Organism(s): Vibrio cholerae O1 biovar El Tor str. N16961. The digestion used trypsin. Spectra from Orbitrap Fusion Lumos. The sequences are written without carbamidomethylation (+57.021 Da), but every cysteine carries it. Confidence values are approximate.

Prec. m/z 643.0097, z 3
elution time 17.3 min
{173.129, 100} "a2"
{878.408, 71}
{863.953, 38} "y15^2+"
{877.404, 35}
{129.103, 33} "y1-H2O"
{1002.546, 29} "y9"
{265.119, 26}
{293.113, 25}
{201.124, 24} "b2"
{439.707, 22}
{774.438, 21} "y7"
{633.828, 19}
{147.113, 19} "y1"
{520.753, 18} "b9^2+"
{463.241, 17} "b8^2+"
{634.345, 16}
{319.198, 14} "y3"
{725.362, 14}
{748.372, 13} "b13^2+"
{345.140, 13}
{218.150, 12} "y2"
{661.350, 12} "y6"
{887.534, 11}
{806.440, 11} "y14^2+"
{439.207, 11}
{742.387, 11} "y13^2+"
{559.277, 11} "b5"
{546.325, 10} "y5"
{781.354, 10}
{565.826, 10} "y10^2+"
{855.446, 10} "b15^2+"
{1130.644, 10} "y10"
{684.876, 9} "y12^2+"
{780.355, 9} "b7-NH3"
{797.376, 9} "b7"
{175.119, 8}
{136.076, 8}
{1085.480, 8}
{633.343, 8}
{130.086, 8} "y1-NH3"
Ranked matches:
1. SIDKDTHKDILDNITAK	99%
Elemental formula: C82H139N23O30
Theoretical neutral mass: 1926.0058 Da
Precursor mass error: +0.8 ppm
Backbone bonds with an ion: 14 of 16
Species: Vibrio cholerae